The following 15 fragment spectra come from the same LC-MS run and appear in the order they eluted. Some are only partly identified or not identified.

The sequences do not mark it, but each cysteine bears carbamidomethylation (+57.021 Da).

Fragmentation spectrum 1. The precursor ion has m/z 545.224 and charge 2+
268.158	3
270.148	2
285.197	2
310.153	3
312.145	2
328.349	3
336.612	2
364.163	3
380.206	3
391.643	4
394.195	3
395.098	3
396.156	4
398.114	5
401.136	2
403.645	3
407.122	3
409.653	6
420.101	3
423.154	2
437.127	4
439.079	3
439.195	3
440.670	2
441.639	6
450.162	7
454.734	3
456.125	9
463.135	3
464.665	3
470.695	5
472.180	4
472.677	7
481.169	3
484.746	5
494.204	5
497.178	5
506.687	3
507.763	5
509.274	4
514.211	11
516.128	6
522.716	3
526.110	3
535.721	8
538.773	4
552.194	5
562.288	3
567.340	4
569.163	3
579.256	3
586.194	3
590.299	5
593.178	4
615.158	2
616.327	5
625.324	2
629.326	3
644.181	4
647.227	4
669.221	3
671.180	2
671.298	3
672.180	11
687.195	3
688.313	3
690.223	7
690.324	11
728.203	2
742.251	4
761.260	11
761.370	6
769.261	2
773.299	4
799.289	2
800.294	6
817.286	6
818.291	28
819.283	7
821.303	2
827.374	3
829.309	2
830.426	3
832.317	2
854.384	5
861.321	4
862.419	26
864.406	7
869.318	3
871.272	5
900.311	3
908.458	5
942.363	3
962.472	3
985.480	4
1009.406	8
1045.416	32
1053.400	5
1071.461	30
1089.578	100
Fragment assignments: none
Peptide call: no reliable match

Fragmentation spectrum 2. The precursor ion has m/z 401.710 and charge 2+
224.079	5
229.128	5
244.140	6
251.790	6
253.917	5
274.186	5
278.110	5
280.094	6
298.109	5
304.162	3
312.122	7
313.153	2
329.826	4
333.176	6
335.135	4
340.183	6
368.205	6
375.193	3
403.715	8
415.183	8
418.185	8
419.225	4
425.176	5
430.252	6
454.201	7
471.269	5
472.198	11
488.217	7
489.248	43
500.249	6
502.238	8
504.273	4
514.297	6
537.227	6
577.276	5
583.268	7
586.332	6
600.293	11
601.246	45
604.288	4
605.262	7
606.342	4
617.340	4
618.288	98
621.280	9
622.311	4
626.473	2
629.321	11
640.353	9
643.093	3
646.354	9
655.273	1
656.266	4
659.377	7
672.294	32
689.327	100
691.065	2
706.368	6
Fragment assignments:
304.162: y_2 +ER
375.193: y_3 +A
489.248: y_4 +N
618.288: y_5 +E
689.327: y_6 +A
601.246: y_5-NH3
672.294: y_6-NH3
Peptide call: LAENAER
Match probability: 0.80

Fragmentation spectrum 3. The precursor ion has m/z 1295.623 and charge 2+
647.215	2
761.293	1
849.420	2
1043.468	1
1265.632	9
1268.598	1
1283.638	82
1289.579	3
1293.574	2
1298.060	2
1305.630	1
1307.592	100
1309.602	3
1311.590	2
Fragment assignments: none
Peptide call: unidentified

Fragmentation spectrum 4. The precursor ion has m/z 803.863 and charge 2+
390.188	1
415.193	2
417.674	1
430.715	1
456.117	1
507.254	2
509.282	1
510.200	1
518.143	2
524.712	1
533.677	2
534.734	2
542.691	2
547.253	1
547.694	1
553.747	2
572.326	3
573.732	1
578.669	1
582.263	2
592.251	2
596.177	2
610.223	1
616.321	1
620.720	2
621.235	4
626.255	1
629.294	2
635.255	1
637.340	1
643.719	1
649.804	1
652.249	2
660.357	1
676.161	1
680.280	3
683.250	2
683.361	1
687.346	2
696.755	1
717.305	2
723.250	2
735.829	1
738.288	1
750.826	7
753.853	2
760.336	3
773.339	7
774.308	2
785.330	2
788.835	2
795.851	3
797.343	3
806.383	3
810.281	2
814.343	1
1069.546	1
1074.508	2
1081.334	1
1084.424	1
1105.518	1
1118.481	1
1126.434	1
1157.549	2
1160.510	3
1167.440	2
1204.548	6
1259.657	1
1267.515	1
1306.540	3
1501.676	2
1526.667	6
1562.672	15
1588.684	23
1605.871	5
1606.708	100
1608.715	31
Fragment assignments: none
Peptide call: no reliable match

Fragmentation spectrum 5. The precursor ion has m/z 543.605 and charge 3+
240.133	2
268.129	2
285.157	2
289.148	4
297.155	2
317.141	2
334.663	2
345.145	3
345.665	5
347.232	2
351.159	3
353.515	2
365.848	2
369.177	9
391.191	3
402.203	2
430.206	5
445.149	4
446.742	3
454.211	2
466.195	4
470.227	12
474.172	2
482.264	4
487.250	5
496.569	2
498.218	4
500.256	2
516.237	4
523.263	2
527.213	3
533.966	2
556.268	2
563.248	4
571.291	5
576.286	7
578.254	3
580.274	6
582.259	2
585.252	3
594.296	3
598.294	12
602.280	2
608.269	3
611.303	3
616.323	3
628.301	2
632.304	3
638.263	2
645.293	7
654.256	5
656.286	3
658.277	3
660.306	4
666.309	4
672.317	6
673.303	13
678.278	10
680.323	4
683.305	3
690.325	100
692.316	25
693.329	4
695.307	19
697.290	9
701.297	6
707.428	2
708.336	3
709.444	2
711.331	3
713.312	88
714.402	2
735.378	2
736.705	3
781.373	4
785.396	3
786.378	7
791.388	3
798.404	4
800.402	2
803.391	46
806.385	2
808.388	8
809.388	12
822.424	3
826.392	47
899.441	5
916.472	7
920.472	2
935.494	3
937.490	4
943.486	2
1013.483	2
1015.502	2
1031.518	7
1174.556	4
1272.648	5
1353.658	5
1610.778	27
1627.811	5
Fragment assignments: none
Peptide call: unknown

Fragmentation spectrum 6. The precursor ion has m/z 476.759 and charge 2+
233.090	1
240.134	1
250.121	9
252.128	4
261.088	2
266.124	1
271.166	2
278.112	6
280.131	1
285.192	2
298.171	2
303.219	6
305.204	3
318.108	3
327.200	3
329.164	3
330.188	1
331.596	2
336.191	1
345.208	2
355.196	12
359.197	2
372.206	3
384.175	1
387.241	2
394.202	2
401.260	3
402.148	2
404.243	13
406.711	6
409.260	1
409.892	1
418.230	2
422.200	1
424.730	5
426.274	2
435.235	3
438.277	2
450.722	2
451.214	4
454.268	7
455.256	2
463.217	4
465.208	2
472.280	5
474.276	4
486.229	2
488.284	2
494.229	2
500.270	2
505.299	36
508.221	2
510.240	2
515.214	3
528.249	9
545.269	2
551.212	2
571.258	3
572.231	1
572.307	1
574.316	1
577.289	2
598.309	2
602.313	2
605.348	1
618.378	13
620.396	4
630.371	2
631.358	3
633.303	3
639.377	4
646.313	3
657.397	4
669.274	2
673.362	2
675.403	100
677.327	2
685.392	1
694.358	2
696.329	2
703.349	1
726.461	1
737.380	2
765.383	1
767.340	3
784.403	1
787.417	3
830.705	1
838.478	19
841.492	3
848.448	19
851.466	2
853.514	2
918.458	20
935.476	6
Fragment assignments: none
Peptide call: unknown

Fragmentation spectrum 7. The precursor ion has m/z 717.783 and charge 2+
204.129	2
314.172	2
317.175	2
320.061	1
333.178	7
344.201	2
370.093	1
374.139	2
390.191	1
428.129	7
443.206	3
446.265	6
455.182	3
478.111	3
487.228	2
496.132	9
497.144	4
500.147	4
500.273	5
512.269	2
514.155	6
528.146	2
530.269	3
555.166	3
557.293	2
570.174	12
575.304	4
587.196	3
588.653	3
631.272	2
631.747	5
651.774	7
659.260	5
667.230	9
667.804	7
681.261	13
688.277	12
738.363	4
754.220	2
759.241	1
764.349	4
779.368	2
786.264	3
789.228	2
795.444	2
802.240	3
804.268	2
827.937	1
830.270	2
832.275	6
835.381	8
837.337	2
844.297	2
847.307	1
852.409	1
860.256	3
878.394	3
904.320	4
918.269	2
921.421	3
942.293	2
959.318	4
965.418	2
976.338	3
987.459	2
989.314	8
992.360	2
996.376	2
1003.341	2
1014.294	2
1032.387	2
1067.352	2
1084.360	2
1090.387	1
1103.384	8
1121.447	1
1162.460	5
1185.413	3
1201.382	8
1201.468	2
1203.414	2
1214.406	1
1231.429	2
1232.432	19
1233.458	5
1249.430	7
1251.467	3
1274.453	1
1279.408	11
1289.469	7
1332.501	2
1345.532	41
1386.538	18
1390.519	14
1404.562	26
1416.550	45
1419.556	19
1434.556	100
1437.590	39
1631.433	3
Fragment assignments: none
Peptide call: no peptide assigned

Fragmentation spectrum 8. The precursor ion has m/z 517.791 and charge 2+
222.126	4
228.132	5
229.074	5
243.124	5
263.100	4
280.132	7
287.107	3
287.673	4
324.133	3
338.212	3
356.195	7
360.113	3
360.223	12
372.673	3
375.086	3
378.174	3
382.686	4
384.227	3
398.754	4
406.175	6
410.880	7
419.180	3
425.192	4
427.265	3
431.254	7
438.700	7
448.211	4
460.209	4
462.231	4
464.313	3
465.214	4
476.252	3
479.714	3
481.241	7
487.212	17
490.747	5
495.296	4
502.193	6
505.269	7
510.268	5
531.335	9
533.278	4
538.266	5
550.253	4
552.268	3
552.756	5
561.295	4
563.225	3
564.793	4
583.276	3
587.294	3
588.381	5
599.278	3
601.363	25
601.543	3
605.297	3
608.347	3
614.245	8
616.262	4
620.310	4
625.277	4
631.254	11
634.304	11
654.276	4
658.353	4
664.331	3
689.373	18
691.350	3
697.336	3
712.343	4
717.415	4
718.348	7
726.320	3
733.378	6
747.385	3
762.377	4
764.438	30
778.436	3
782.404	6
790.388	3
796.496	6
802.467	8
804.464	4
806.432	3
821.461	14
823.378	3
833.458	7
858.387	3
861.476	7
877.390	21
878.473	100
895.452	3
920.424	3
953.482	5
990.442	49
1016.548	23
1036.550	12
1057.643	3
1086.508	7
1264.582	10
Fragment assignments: none
Peptide call: no peptide assigned

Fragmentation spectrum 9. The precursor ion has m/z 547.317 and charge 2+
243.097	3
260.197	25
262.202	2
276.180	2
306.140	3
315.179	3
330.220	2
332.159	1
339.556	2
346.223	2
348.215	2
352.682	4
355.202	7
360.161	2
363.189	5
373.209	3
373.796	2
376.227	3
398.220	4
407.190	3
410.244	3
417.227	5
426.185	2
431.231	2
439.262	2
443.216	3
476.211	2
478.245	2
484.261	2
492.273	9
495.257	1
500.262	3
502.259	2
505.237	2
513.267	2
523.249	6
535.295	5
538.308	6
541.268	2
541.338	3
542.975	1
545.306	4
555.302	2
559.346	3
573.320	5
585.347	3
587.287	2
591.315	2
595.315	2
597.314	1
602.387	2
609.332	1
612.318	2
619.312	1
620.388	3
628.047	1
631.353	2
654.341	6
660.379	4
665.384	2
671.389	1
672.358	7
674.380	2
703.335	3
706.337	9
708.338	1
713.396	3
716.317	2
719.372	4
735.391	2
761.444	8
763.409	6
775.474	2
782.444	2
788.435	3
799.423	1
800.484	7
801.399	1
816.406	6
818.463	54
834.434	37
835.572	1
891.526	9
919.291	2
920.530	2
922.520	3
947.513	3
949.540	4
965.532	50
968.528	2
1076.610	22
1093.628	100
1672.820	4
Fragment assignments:
260.197: y_2 +LK
559.346: y_5 +IAD
761.444: y_7 +TT
818.463: y_8 +G
965.532: y_9 +F
535.295: b_5
834.434: b_8 +IAD
947.513: b_9 +L
541.338: y_5-H2O
315.179: b_3-H2O
631.353: b_6-NH3
538.308: p-H2O++
1093.628: p
373.209: internal GTTI
407.190: internal FGTT
Peptide call: KFGTTIADLK
Match probability: 0.85
Elemental formula: C50H84N12O15 | Theoretical neutral mass: 1092.6179 Da | Order taken from the database: I6-D8

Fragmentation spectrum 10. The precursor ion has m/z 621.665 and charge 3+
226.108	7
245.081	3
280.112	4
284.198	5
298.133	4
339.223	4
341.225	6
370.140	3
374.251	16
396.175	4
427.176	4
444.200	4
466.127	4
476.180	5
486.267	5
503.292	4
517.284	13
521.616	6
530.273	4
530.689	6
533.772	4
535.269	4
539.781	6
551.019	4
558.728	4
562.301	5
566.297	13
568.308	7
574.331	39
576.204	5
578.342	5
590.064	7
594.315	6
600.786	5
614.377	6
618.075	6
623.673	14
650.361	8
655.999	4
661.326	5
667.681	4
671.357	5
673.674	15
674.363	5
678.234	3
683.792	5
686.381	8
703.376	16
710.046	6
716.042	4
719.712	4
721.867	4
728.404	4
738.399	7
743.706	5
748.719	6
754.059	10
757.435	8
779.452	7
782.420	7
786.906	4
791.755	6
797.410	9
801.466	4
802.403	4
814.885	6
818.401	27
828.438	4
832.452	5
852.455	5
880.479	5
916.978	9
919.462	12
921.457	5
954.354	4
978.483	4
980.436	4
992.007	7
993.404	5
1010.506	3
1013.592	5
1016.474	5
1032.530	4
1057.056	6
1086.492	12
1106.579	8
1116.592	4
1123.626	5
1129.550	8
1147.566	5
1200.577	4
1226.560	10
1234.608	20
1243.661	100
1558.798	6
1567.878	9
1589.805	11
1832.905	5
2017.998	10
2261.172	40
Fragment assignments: none
Peptide call: no peptide assigned

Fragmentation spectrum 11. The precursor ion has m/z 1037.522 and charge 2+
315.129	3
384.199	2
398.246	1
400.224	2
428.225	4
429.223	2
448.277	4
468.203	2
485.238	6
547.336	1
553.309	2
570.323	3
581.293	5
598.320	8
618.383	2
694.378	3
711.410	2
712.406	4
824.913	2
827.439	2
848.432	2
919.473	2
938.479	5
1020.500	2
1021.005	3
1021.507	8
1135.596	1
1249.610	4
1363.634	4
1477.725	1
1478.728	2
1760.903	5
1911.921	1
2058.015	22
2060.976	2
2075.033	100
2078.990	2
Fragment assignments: none
Peptide call: not identified

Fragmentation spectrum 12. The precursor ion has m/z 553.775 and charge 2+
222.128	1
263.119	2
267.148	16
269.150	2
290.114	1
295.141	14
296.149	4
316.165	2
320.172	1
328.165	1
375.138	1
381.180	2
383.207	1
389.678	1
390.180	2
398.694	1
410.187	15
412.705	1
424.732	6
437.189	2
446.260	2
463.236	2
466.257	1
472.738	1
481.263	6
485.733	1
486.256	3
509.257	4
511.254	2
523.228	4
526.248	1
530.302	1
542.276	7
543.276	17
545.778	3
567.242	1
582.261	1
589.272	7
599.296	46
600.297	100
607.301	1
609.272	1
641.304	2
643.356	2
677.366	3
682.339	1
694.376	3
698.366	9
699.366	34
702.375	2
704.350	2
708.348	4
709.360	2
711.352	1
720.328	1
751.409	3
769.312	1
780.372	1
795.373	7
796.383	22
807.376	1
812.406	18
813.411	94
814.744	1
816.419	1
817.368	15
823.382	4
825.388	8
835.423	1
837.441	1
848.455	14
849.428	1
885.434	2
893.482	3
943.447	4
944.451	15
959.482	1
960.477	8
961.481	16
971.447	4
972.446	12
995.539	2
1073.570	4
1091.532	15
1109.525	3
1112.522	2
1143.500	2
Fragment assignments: none
Peptide call: unidentified

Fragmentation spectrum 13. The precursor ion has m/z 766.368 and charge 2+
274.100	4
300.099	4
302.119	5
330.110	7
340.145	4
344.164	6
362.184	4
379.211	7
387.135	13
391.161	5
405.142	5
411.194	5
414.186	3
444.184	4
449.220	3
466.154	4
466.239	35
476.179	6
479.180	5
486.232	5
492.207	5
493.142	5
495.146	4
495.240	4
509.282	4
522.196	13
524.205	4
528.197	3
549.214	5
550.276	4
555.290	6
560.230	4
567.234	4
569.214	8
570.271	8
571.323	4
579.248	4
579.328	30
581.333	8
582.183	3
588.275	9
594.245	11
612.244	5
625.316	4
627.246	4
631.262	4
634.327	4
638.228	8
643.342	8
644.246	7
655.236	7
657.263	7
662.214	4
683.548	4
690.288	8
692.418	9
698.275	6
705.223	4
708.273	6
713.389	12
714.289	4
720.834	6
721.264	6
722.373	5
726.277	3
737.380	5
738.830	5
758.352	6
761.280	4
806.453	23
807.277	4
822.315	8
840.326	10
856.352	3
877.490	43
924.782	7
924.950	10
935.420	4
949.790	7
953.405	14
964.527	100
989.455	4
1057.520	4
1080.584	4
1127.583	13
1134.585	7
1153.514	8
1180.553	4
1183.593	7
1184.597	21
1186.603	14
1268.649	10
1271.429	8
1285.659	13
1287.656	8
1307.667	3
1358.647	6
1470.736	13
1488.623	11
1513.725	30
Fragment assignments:
379.211: y_3 +GFR
466.239: y_4 +S
579.328: y_5 +I
692.418: y_6 +L
806.453: y_7 +N
877.490: y_8 +A
964.527: y_9 +S
1127.583: y_10 +Y
1184.597: y_11 +G
1285.659: y_12 +T
643.342: y_12++
567.234: b_5
362.184: y_3-NH3
449.220: y_4-NH3
555.290: y_10-H2O++
1268.649: y_12-NH3
634.327: y_12-H2O++
330.110: b_3-NH3
387.135: b_4-NH3
549.214: b_5-H2O
708.273: b_7-NH3
822.315: b_8-NH3
Peptide call: NMTGYSANLISGFR isolated at M+1
Match probability: 0.90
Elemental formula: C66H103N19O21S | Theoretical neutral mass: 1529.7297 Da | Order taken from the database: N1-M2, G12-R14

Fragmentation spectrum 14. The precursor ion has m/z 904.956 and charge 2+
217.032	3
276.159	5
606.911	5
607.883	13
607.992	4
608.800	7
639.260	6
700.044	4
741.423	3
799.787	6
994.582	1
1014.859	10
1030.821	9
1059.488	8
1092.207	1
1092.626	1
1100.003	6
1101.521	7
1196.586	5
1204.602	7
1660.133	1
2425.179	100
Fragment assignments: none
Peptide call: none found

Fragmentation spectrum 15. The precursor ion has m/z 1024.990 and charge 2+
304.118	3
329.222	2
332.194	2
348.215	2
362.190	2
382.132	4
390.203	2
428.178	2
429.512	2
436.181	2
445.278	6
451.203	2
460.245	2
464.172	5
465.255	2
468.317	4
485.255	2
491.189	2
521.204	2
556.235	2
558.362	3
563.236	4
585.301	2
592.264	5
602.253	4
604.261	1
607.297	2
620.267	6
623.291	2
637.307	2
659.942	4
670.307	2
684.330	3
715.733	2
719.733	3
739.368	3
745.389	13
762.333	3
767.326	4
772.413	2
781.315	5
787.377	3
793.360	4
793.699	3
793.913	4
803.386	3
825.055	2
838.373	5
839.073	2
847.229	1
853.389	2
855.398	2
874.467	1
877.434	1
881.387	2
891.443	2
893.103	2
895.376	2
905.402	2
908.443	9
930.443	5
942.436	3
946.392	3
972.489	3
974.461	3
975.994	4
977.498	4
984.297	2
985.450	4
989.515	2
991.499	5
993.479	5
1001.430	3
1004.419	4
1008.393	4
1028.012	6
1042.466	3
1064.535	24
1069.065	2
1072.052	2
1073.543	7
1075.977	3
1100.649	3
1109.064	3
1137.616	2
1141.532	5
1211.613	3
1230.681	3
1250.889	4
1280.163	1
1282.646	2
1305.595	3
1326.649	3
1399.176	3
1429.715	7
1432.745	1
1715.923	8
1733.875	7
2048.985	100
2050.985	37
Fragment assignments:
332.194: y_3 +ANK
445.278: y_4 +I
464.172: b_5
521.204: b_6 +G
620.267: b_7 +V
767.326: b_8 +F
838.373: b_9 +A
985.450: b_10 +F
1042.466: b_11 +G
1141.532: b_12 +V
989.515: y_9-NH3
602.253: b_7-H2O
436.181: a_5
Peptide call: GSGDFGVFAFGVYNGQIANK isolated at M+1
Match probability: 0.80

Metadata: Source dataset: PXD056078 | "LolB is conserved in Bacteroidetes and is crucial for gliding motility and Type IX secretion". The specimen is from Flavobacterium johnsoniae. The peptides result from digestion with trypsin. Acquisition instrument: timsTOF Pro.